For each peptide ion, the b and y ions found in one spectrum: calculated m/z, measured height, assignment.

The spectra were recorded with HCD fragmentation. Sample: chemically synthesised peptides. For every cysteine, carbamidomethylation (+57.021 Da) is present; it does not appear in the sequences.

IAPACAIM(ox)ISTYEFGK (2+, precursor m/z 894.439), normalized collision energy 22
185.13	2	b2
204.13	3	y2
351.20	3	y3
353.22	2	b4
480.25	2	y4
513.25	4	b5
584.29	3	b6
697.37	2	b7
718.33	2	y12^2+
744.36	1	y6
802.38	100	y14^2+
831.39	6	y7
837.90	6	y15^2+
844.41	2	b8
944.47	3	y8
957.49	2	b9
1091.51	4	y9
1204.59	3	y10
1275.63	3	y11
1435.66	3	y12
1603.75	2	y14

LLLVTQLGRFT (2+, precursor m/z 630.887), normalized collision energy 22
120.07	3	y1
227.18	57	b2
340.26	53	b3
411.73	5	y7^2+
423.24	11	y3
439.33	29	b4
461.26	3	y8^2+
480.26	52	y4
497.82	44	b9^2+
517.80	30	y9^2+
540.38	11	b5
571.36	18	b10^2+
574.35	6	y10^2+
593.34	34	y5
668.43	16	b6
721.40	28	y6
781.52	19	b7
822.45	100	y7
838.54	6	b8
921.52	53	y8
994.64	27	b9
1034.60	55	y9
1141.71	3	b10
1147.68	3	y10

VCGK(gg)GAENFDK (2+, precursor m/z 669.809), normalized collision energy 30
147.11	12	y1
260.11	46	b2
262.14	17	y2
317.13	6	b3
409.21	10	y3
511.75	8	y8^2+
523.25	16	y4
540.26	13	y9^2+
559.27	15	b4
616.29	2	b5
620.27	80	y10^2+
652.29	20	y5
687.32	4	b6
723.33	11	y6
780.35	82	y7
816.37	4	b7
930.41	2	b8
1022.49	18	y8
1077.48	3	b9
1079.51	100	y9
1192.51	3	b10
1239.54	7	y10

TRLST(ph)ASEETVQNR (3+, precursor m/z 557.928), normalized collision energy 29
175.12	11	y1
289.16	21	y2
309.17	7	y5^2+
417.22	93	y3
458.27	14	b4
516.29	60	y4
617.34	100	y5
710.32	10	b6
746.38	75	y6
797.36	13	b7
875.42	23	y7
926.40	16	b8
1055.44	14	b9